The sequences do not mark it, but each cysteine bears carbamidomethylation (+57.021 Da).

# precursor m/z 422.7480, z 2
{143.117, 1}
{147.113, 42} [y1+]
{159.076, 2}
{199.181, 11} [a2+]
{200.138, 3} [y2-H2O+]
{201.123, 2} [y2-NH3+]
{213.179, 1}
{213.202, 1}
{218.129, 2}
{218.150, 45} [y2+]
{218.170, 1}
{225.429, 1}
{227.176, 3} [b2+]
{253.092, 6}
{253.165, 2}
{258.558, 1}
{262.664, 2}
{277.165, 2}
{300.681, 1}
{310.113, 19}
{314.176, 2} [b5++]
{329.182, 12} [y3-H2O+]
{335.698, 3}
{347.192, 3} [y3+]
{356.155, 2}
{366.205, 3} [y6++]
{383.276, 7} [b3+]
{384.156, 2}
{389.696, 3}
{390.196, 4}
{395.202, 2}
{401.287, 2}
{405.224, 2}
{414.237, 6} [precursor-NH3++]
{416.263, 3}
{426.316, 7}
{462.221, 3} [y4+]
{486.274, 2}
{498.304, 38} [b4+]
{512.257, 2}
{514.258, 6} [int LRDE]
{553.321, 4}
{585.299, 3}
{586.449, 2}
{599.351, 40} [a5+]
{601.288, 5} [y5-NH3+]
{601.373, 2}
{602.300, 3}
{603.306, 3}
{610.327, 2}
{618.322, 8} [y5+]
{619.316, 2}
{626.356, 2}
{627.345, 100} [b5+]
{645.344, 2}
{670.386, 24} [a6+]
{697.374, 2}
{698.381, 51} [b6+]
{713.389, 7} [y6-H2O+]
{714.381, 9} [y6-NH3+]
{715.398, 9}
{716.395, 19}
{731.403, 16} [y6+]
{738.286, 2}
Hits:
* LLRDEAK, probability 0.99
Formula: C36H65N11O12
Precursor mass error: +0.0 ppm
Explained intensity: 77%
Bonds covered: 6 of 6
Measured neutral mass: 843.481 Da
Order not fixed by the main ion series: none

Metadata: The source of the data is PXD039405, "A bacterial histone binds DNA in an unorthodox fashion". For digestion, trypsin was used. How were the ions fragmented? By HCD.